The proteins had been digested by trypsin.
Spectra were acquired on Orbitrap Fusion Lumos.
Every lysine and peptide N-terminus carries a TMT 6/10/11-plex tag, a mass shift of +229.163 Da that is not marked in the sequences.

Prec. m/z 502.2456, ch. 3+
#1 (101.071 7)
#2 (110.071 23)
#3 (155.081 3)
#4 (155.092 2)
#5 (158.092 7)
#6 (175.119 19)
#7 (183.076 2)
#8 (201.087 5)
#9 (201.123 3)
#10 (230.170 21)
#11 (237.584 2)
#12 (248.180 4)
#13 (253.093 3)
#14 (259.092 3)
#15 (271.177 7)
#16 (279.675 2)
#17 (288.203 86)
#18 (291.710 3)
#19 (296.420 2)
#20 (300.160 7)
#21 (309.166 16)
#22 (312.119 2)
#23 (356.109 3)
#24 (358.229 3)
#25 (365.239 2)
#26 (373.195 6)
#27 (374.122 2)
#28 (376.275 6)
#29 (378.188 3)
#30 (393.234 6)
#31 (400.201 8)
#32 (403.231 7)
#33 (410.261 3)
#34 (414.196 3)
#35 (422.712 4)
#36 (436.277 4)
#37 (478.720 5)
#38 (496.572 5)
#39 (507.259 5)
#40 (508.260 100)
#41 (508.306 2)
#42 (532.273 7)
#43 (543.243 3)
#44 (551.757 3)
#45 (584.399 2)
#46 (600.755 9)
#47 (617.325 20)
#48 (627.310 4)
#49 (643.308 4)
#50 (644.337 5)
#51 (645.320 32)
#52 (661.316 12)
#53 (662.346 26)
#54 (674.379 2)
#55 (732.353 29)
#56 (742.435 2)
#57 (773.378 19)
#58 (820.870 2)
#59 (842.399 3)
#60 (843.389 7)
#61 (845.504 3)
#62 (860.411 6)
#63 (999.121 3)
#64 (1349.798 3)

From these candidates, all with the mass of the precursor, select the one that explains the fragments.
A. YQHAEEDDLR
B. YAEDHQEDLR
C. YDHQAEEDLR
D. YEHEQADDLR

C; YDHQAEEDLR.

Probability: 99%
Fragment annotation: 101.071 is immonium Q, 110.071 is immonium H, 158.092 is y1-NH3+, 175.119 is y1+, 183.076 is internal AE-H2O, 201.087 is internal AE, 230.170 is cleaved tag, 253.093 is internal DH, 259.092 is internal EE, 271.177 is y2-NH3+, 288.203 is y2+, 356.109 is internal EED-H2O, 365.239 is a1+, 374.122 is internal EED, 378.188 is b4-H2O++, 393.234 is b1+, 403.231 is y3+, 414.196 is b5-NH3++, 422.712 is b5++, 478.720 is b6-NH3++, 496.572 is prec-NH3+++, 508.260 is b2+, 532.273 is y4+, 543.243 is b7-NH3++, 551.757 is b7++, 600.755 is b8-NH3++, 617.325 is a3+, 627.310 is b3-H2O+, 643.308 is y5-H2O+, 645.320 is b3+, 661.316 is y5+, 732.353 is y6+, 773.378 is b4+, 842.399 is y7-H2O+, 843.389 is y7-NH3+, 860.411 is y7+